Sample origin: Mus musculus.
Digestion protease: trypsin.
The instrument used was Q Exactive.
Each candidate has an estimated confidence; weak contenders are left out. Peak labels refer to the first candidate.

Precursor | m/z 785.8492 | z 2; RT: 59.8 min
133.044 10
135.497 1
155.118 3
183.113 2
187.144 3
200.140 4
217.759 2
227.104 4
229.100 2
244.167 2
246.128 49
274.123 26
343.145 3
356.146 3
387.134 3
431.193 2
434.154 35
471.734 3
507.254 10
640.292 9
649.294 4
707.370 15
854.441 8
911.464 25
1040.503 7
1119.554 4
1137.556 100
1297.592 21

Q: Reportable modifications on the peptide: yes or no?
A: Yes, the peptide has carbamidomethylation on C1 and carbamidomethylation on C3.

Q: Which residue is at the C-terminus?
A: R, that is, arginine.

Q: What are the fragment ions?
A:
y5 507.254
y7 707.370
y8 854.441
y9 911.464
y10 1040.503
y11 1137.556
y12 1297.592
y12^2+ 649.294
b2 274.123
b3 434.154
y11-18 1119.554
y12-18^2+ 640.292
a1 133.044
a2 246.128
internal PE 227.104
internal C[+57.0215]PE 387.134
internal PEGF 431.193

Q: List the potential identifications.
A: C[+57.0215]LC[+57.0215]PEGFSLSSTGR (probable)

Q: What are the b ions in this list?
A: b2 and b3.

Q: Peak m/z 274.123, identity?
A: m/z 274.123 = b2; the first 2 residues (CL), charge 1+.